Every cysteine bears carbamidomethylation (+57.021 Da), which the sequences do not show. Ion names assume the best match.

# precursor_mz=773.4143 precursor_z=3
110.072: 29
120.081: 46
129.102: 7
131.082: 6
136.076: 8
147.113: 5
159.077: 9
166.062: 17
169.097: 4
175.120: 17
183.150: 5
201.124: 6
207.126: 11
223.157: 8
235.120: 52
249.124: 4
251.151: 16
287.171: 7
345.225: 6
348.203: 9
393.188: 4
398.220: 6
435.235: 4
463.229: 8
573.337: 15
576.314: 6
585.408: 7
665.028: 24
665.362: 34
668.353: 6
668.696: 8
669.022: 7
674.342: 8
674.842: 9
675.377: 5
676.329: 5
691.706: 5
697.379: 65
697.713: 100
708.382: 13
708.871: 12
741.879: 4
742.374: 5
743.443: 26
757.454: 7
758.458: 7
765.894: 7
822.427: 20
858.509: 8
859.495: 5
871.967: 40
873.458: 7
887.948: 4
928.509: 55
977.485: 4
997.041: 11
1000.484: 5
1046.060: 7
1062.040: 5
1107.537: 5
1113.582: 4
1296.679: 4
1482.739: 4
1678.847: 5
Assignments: 175.120 [y1+], 345.225 [y3+], 743.443 [y7+], 708.382 [y12++], 765.894 [y13++], 822.427 [y14++], 871.967 [y15++], 928.509 [y16++], 997.041 [y17++], 665.028 [y17+++], 697.379 [y18+++], 463.229 [b4+], 576.314 [b5+], 675.377 [b6+], 1000.484 [y9-H2O+], 201.124 [a2+], 435.235 [a4+], 348.203 [internal PHL], 110.072 [Imm-H], 665.362 [y17+++ isotope], 697.713 [y18+++ isotope]
Candidate: LDPHLVLDQLRCN(+0.98)GVLEGIR, 0.70; alternatively LDPHLVLDQ(+0.98)LRCNGVLEGIR, 0.10; alternatively LDPHLVLDQLRCN(+0.98)GLVEGIR, 0.05
Precursor neutral mass: 2317.221 Da

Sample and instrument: Sampled organism(s): Homo sapiens. Experimental condition: material: cells; extract: HLA class I bound peptides (immunoprecipitation); fraction: SCX fraction 3. Fragmentation type: HCD.